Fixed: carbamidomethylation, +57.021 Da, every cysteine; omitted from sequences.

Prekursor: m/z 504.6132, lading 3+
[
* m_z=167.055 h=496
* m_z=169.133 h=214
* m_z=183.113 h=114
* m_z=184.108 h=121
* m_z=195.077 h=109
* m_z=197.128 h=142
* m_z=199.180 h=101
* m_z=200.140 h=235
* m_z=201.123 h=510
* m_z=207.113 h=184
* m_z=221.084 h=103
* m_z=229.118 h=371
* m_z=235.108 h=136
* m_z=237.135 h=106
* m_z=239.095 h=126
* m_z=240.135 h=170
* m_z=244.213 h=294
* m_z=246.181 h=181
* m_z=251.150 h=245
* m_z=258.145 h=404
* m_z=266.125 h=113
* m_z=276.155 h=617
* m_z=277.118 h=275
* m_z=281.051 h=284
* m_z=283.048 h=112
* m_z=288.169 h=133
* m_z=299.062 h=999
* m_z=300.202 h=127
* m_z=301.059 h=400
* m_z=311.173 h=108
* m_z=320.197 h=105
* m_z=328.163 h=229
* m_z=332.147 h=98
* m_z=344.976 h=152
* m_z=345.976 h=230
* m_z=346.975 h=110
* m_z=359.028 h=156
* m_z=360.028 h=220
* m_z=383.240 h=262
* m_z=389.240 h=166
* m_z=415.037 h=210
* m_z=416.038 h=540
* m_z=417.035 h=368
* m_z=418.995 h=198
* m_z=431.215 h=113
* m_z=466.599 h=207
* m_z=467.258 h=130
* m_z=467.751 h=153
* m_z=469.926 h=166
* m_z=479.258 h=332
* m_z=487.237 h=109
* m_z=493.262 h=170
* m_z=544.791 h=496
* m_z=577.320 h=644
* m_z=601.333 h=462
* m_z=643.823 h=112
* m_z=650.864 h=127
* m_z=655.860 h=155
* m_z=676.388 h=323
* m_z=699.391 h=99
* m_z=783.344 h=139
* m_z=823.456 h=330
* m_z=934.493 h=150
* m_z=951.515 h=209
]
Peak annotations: 246.181 is y2 +VK, 383.240 is y3 +H, 577.320 is y5 +GH, 676.388 is y6 +V, 823.456 is y7 +F, 951.515 is y8 +Q, 544.791 is y9++ +H, 601.333 is y10++ +L, 650.864 is y11++ +V, 699.391 is y12++ +P, 466.599 is y12+++, 311.173 is b3 +NPV, 934.493 is y8-NH3, 467.751 is y8-NH3++, 195.077 is b2-NH3, 184.108 is a2, 332.147 is int(GHH), 431.215 is int(VGHH)
Call: NPVLHQFVGHHVK (99%)
Modifications: none
Theoretical neutral mass: 1510.8157 Da
Mass error: +1.4 ppm
Explained intensity: 28%
Cleavages seen: 10 of 12
From protein: 60S ribosomal protein L18a (EHI_035600, C4LXZ0)
Measured neutral mass: 1510.818 Da
Stretches of unproven order: G9-H10, V12-K13

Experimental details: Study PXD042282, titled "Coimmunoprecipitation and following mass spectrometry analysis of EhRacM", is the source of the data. Sample: Entamoeba histolytica HM-1:IMSS. enzyme=trypsin. Instrument: Orbitrap Fusion Lumos.